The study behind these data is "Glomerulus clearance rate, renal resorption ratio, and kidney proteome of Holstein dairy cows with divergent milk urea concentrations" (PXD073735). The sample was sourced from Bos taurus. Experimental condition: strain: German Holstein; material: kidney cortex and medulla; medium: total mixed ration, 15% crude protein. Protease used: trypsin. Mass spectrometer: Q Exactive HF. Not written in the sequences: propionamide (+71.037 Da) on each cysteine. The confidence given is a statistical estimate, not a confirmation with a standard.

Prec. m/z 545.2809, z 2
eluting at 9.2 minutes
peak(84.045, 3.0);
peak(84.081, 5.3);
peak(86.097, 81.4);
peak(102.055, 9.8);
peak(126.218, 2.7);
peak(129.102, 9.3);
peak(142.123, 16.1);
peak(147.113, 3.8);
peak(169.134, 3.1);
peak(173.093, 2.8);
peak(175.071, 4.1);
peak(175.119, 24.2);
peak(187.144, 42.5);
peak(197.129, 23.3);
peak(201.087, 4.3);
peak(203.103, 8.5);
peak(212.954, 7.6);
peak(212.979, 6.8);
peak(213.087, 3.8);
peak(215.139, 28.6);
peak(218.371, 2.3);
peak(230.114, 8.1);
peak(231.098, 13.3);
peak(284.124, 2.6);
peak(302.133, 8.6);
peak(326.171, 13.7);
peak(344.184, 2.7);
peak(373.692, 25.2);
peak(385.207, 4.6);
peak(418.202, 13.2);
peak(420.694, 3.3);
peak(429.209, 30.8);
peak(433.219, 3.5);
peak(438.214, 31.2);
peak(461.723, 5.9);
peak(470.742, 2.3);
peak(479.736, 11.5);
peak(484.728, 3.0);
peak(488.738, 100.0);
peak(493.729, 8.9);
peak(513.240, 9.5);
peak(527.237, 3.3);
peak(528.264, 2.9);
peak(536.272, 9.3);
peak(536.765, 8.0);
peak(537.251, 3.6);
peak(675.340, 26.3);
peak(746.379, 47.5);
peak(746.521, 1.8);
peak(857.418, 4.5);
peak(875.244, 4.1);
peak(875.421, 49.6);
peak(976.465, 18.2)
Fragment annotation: 175.119 = y1 +R, 418.202 = y3 +NE, 675.340 = y5 +EK, 746.379 = y6 +A, 373.692 = y6++, 875.421 = y7 +E, 438.214 = y7++, 976.465 = y8 +T, 488.738 = y8++, 215.139 = b2 +IT, 344.184 = b3 +E, 857.418 = y7-H2O, 429.209 = y7-H2O++, 479.736 = y8-H2O++, 197.129 = b2-H2O, 326.171 = b3-H2O, 187.144 = a2, 536.272 = precursor-H2O++, 536.765 = precursor-NH3++, 173.093 = int(EA-CO), 201.087 = int(EA), 203.103 = int(TE-CO), 213.087 = int(TE-H2O), 231.098 = int(TE), 284.124 = int(TEA-H2O), 302.133 = int(TEA), 84.045 = immonium E-H2O, 84.081 = immonium K-NH3, 86.097 = immonium L/I, 102.055 = immonium E
ID: ITEAEKNER [0.99]
Modified residues: none | Chemical formula: C44H76N14O18 | Error: +1.0 ppm | From protein: Ezrin (EZR, P31976) | Residues: 513-521 | Taxon: Bos taurus | Observed mass: 1088.547 Da